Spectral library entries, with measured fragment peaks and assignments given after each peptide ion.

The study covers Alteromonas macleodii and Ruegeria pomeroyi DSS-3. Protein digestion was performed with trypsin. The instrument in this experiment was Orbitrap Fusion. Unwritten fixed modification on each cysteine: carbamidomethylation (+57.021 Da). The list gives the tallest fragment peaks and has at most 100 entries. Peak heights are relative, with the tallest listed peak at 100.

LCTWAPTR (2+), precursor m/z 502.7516
152.14[2] 155.12[3] 157.13[11]
158.09[5](y1-NH3) 159.09[6](W immonium) 169.13[63]
170.12[4] 171.08[7] 171.11[2]
173.09[3] 175.12[25](y1) 183.11[6]
185.09[3] 189.07[3] 197.13[11]
199.11[4] 199.18[5] 213.09[9]
215.14[7] 217.14[21] 218.15[3]
234.09[6] 243.13[4] 244.07[2]
245.13[3] 246.13[12](a2) 257.09[14]
258.12[2] 259.14[8] 262.09[5]
266.15[3] 269.12[2] 270.12[4]
271.18[4] 274.12[21](b2) 276.17[2](y2)
282.11[4] 284.16[12] 288.13[6]
288.20[2] 289.10[2] 299.17[2]
300.12[10] 305.18[15] 311.18[2]
313.19[3] 325.15[3] 331.21[3]
347.17[11] 353.14[4] 356.19[26](y3-NH3)
357.16[5](b3-H2O) 371.16[5] 373.22[42](y3)
375.17[4](b3) 379.70[19] 387.20[3]
389.16[2] 391.70[6] 399.74[5]
402.24[8] 420.21[6] 427.23[8](y4-NH3)
430.15[3] 444.26[49](y4) 460.25[11]
488.32[5] 499.25[4] 517.26[36]
545.25[3] 562.28[38] 565.27[2]
573.34[6] 575.27[3] 603.27[7]
607.31[2] 607.81[4] 608.31[4]
616.32[9] 616.82[14] 621.31[2]
621.81[2] 630.34[59](y5) 630.82[2]
661.34[15] 673.36[4] 687.36[8]
704.32[4] 713.37[3](y6-H2O) 731.38[100](y6)
732.39[39] 733.32[5] 741.37[3]
749.34[11] 758.40[45] 782.39[4]
815.46[3] 860.41[5] 891.41[19](y7)
944.45[2]
Match probability: 0.99

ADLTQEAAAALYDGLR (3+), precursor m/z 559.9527
157.13[12](internal AL-CO) 158.09[10](y1-NH3) 159.08[6](a2)
159.09[4] 171.11[12](internal GL) 173.09[4](internal EA-CO)
175.09[4] 175.12[43](y1) 183.11[4]
183.15[6] 185.13[8](internal AL) 185.16[20]
186.09[4] 187.07[10](b2) 195.08[6]
197.13[4](internal LT-H2O) 200.10[6] 201.09[6](internal EA)
201.12[19](internal DL-CO) 211.14[6] 212.10[5](internal TQ-H2O)
213.09[6] 213.16[11] 214.12[4](internal AAA)
215.14[7](internal LT) 227.10[5] 229.12[9](internal DL)
230.11[20](internal TQ) 235.11[23] 243.13[8]
249.16[7] 249.67[8] 251.10[4]
257.12[5] 258.11[8](internal QE) 263.10[6]
271.18[7](y2-NH3) 284.12[7] 285.16[3](internal AAAA)
288.20[8](y2) 300.15[8](b3) 312.12[5]
312.16[6](y5^2) 328.20[5](y3-NH3) 329.15[8](internal QEA)
336.12[5](internal YDG) 337.66[4] 343.20[5](internal LTQ)
345.22[86](y3) 355.16[4] 359.16[4](internal TQE)
383.15[4] 383.20[5] 401.20[7](b4)
401.28[5] 430.19[4](internal TQEA) 443.22[5](y4-NH3)
460.25[44](y4) 462.23[16] 463.24[5]
472.24[6](internal LTQE) 496.27[6] 498.34[42]
532.68[4] 533.69[5] 554.25[5]
596.33[7] 606.28[5](y5-NH3) 611.42[6]
619.32[6] 623.31[100](y5) 630.31[3](a6)
640.29[5](b6-H2O) 658.30[9](b6) 669.86[10]
674.31[15] 675.33[11] 711.33[7](b7-H2O)
712.33[4] 726.44[6] 729.34[12](b7)
733.39[4] 736.40[42](y6) 758.43[7]
767.36[4] 782.37[7](b8-H2O) 787.39[7]
788.42[6] 800.38[14](b8) 807.43[31](y7)
853.40[6](b9-H2O) 871.41[10](b9) 878.47[19](y8)
918.44[4] 925.50[9] 949.51[11](y9)
980.43[4] 1020.54[6](y10) 1130.58[4]
1149.59[6](y11)
Match probability: 0.99

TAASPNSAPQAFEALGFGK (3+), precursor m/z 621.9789
157.13[5](internal AL-CO) 159.08[6](internal AS) 169.10[4](internal AP)
169.13[45] 171.11[5](internal LG) 173.09[44](b2)
175.12[6] 184.11[5](internal PN-CO) 185.09[4](internal SP)
185.13[5](internal AL) 186.12[7](y2-H2O) 187.11[4](y2-NH3)
187.14[100] 191.12[6](internal AF-CO) 197.13[33]
198.12[10] 204.13[28](y2) 209.10[6]
212.10[23](internal PN) 215.14[22] 219.11[5](internal AF)
226.12[60](b3-H2O) 242.11[5] 242.15[4](internal ALG)
244.13[14](b3) 249.12[5](internal FE-CO) 268.17[6]
272.16[27] 277.12[10](internal FE) 281.12[18](internal SPN-H2O)
297.16[20](internal APQ) 297.19[6] 299.13[20](internal SPN)
306.14[12] 310.21[14] 313.15[12](b4-H2O)
315.20[4] 325.19[7] 331.16[13](b4)
337.16[5] 343.20[6] 348.15[9](internal AFE)
351.20[18](y3) 352.16[13] 369.20[4]
370.17[12](internal ASPN) 381.25[5] 408.22[41](y4)
439.19[9] 453.21[5] 456.23[9]
457.21[4] 471.22[4] 510.23[6]
521.31[21](y5) 524.24[4](b6-H2O) 527.27[11]
528.25[4] 542.26[7](b6) 573.27[6](internal PQAFE)
574.29[9](y11-NH3^2) 582.81[24](y11^2) 592.34[33](y6)
593.27[5] 594.28[4] 595.28[5](internal PNSAPQ)
604.30[4] 611.28[14](b7-H2O) 629.29[7](b7)
644.30[6](internal PQAFEA) 664.30[6] 666.31[5]
674.33[7] 682.31[17](b8-H2O) 700.32[14](b8)
703.38[6](y7-H2O) 704.37[4](y7-NH3) 721.39[24](y7)
766.38[4] 787.42[16] 796.38[5]
796.90[7] 797.39[8] 832.42[6]
868.45[26](y8) 873.51[4] 882.94[8]
918.46[12] 939.49[34](y9) 975.00[11]
996.47[5](b11) 999.50[52] 1050.53[8](y10-NH3)
1067.55[8](y10) 1070.53[22] 1129.57[4]
1164.60[32](y11) 1207.60[16] 1335.66[4]
1406.69[8]
Match probability: 0.99

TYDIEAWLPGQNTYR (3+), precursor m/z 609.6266
155.08[9](internal PG) 157.10[2] 157.13[10]
158.09[2](y1-NH3) 159.08[5] 159.09[25](W immonium)
167.08[4] 169.10[2] 171.11[2]
173.09[8](internal EA-CO) 173.13[2] 175.12[21](y1)
183.11[4] 183.15[6] 185.09[7]
185.13[6] 185.16[5] 186.09[6](internal GQ)
187.07[4] 187.09[7] 187.14[4]
197.13[4] 200.14[4] 201.09[18](internal EA)
201.12[15](internal DI-CO) 212.10[2] 213.09[2]
215.14[8](internal IE-CO) 217.14[2] 228.13[5]
229.12[9](internal DI) 233.09[5] 233.16[11]
237.12[22](a2) 240.14[2] 243.13[6](internal IE)
246.18[2] 255.15[6] 258.12[2](internal AW)
258.15[4] 261.09[2] 262.12[2]
265.12[5](b2) 269.16[16] 272.12[2]
272.17[7] 283.14[12](internal PGQ) 300.16[6]
314.12[4] 314.17[5](internal IEA) 321.16[2](y2-NH3)
339.06[5] 341.15[2] 347.20[2]
358.16[6](internal DIE) 362.13[2](b3-H2O) 380.15[16](b3)
387.17[4](internal EAW) 401.70[5] 402.27[2]
409.69[4](y7-NH3^2) 418.21[39](y7^2) 429.20[8](internal DIEA)
439.23[4](y3) 440.26[21] 500.25[2](internal IEAW)
517.30[4] 521.22[2] 522.23[2]
537.31[38] 553.27[8](y4) 580.22[2]
604.84[5] 605.34[5] 616.36[4]
618.31[4] 622.27[2](b5) 632.34[4]
650.40[2] 662.34[2] 670.42[2]
675.30[6](b6-H2O) 681.33[8](y5) 693.31[6](b6)
705.34[7] 717.42[2] 721.32[4](y6-NH3)
728.38[2] 738.35[37](y6) 765.43[2]
802.40[6] 818.39[7] 835.40[100](y7)
855.41[2] 879.39[2](b7) 902.49[4]
948.49[2](y8) 949.48[4] 1007.53[2]
1031.53[2]
Match probability: 0.99

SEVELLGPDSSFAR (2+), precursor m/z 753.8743
155.08[9] 158.09[4](y1-NH3) 175.12[28](y1)
183.11[5] 185.13[8] 185.16[28]
189.09[12](a2) 196.14[7] 197.13[11]
199.07[8](b2-H2O) 199.18[6] 201.09[4]
201.12[11] 213.09[4] 213.16[26]
214.15[11] 215.14[8] 217.08[46](b2)
221.13[7] 224.14[5] 225.12[4]
226.12[6] 226.15[6] 227.18[6]
229.12[27] 240.13[4] 242.15[5]
243.13[11] 249.12[10] 254.15[8]
260.20[13] 274.19[10] 284.20[4](internal LLG)
286.14[4] 298.14[6](b3-H2O) 312.15[9]
316.15[19](b3) 326.24[6] 329.18[4]
342.20[16](internal VEL) 371.23[7] 376.72[5]
383.19[16](internal LGPD) 389.24[6] 427.18[8](b4-H2O)
441.20[5] 445.19[23](b4) 460.25[6]
496.28[4] 513.25[6] 530.28[6](a5)
531.32[5] 540.27[5](b5-H2O) 558.28[12](b5)
567.29[27](y5) 627.39[5] 642.38[21]
655.39[15] 660.36[6] 682.31[4](y6)
684.37[7] 719.35[6] 733.90[5]
736.36[7] 744.88[5] 745.40[4]
757.38[5] 769.43[8] 779.37[33](y7)
791.41[13] 819.36[7](y8-NH3) 836.39[100](y8)
837.53[14] 848.39[4] 851.38[7]
862.46[24] 865.53[32] 890.48[9]
919.97[33] 949.47[43](y9) 952.46[4]
961.50[11] 964.47[7] 969.51[24]
993.50[5] 1019.59[6] 1026.05[32]
1035.51[8] 1062.55[14](y10) 1108.53[4]
1109.55[5] 1118.68[5] 1148.59[8]
1177.59[4] 1178.60[5] 1191.61[8](y11)
1192.59[9] 1247.71[15] 1264.62[16]
1360.79[4]
Match probability: 0.99